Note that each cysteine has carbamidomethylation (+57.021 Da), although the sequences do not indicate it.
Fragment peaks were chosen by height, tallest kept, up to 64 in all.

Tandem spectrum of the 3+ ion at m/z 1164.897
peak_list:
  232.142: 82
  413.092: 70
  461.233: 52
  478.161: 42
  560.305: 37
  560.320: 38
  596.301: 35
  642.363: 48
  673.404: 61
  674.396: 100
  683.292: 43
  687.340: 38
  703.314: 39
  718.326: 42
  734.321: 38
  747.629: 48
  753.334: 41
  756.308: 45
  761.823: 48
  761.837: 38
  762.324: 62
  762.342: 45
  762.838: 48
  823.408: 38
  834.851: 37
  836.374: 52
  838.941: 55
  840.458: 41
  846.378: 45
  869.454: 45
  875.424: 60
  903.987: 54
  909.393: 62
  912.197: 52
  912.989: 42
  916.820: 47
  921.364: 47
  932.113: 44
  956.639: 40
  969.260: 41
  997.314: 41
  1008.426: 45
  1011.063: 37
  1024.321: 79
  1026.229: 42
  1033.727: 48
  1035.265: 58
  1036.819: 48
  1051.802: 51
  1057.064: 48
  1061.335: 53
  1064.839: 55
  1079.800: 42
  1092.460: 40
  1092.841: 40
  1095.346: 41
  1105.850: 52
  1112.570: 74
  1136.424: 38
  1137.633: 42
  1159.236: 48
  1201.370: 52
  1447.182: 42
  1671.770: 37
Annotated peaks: 232.14 (y2) | 560.32 (y5) | 673.40 (y6) | 762.32 (b7) | 1057.06 (y19++) | 1137.63 (y10) | 1159.24 (precursor-NH3+++)
Match: ATIANMCPEYGATAAFFPVDEVSITYLVQTGR (60%)

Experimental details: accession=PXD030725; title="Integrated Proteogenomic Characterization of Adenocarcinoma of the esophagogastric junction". Sample from Homo sapiens. Proteomic and phosphoproteomic profiling of esophagogastric junction adenocarcinoma tumors and paired normal adjacent tissues from patients. The design supports tumor versus normal adjacent tissue comparisons and comparison of proteomic subtypes among tumors. Protease for the digest: trypsin. Note that the instrument was autoflex.